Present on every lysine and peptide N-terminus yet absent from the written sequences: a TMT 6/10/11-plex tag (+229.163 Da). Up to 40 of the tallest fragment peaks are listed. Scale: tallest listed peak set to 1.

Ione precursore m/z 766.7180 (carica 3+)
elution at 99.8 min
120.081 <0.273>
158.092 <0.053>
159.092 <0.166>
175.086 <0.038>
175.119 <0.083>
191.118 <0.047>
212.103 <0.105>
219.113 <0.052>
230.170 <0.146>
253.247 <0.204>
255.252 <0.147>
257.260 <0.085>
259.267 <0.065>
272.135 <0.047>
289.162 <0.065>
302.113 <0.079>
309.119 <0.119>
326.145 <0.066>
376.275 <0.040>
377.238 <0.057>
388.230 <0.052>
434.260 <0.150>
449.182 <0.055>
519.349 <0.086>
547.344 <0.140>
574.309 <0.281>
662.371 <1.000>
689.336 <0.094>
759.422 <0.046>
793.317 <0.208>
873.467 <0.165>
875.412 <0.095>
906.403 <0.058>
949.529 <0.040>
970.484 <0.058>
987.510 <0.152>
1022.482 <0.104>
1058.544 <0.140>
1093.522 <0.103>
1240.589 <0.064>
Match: FGIDPNNAFAFWDWVGGR, probability 99%
Formula: C107[13C]4H149N26[15N]O27
Mass error: +4.4 ppm
Share of listed intensity explained: 80%
Cleavages seen: 16 of 17
From protein: Glucose-6-phosphate isomerase (KIW84_011990, A0A9D5BGD5)
Position in protein: 257-274
Organism: Pisum sativum
Neutral mass: 2297.132 Da
Order not fixed by the main ion series: none
Interpreted peaks:
120.081 <0.273> imm F
158.092 <0.053> y1-NH3
159.092 <0.166> imm W
175.086 <0.038> ?
175.119 <0.083> y1
191.118 <0.047> int(AF-CO)
212.103 <0.105> int(PN)
219.113 <0.052> int(AF)
230.170 <0.146> intact tag
253.247 <0.204> ?
255.252 <0.147> ?
257.260 <0.085> ?
259.267 <0.065> ?
272.135 <0.047> y3-NH3
289.162 <0.065> y3
302.113 <0.079> int(WD)
309.119 <0.119> ?
326.145 <0.066> int(PNN)
376.275 <0.040> ?
377.238 <0.057> b1
388.230 <0.052> y4
434.260 <0.150> b2
449.182 <0.055> int(FWD)
519.349 <0.086> a3
547.344 <0.140> b3
574.309 <0.281> y5
662.371 <1.000> b4
689.336 <0.094> y6
759.422 <0.046> b5
793.317 <0.208> ?
873.467 <0.165> b6
875.412 <0.095> y7
906.403 <0.058> ?
949.529 <0.040> ?
970.484 <0.058> b7-NH3
987.510 <0.152> b7
1022.482 <0.104> y8
1058.544 <0.140> b8
1093.522 <0.103> y9
1240.589 <0.064> y10

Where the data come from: Sample organism: Lathyrus oleraceus subsp. oleraceus. Experimental condition: material: seed protein isolate. Digest: trypsin. Analysis was carried out on Q Exactive.